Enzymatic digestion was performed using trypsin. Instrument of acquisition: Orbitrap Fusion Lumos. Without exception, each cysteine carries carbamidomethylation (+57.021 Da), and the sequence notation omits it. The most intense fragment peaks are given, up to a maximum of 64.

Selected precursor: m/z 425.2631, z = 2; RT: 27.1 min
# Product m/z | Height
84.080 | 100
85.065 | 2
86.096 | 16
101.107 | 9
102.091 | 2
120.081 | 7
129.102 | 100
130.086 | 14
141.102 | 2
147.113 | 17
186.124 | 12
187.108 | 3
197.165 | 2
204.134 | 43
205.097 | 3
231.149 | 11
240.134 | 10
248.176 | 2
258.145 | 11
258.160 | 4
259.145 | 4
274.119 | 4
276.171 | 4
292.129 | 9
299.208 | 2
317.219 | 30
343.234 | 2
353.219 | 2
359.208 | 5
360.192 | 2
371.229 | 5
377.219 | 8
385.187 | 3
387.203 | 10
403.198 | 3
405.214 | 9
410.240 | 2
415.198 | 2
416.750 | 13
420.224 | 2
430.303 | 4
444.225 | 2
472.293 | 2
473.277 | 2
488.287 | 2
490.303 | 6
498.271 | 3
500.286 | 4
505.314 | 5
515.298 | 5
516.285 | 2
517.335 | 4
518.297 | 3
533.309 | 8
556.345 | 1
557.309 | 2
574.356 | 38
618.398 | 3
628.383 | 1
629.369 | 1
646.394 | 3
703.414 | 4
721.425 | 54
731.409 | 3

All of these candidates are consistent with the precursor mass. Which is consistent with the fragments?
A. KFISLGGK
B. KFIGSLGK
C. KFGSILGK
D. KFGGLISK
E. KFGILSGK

C

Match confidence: 99%
Fragment matches:
84.08  imm. K-NH3
86.10  imm. L/I
101.11  a1
120.08  imm. F
129.10  y1-H2O
130.09  y1-NH3
147.11  y1
186.12  y2-H2O
187.11  y2-NH3
204.13  y2
205.10  int. FG
240.13  int. GSI-H2O
248.18  a2
258.15  int. GSI
258.16  b2-H2O
259.15  b2-NH3
274.12  int. FGS-H2O
276.17  b2
292.13  int. FGS
299.21  y3-H2O
317.22  y3
371.23  int. GSIL
403.20  b4-NH3
405.21  int. FGSI
416.75  precursor-NH3^2
420.22  b4
430.30  y4
505.31  a5
515.30  b5-H2O
516.29  b5-NH3
517.34  y5
533.31  b5
556.35  y6-H2O
574.36  y6
618.40  a6
628.38  b6-H2O
629.37  b6-NH3
646.39  b6
703.41  b7
721.43  y7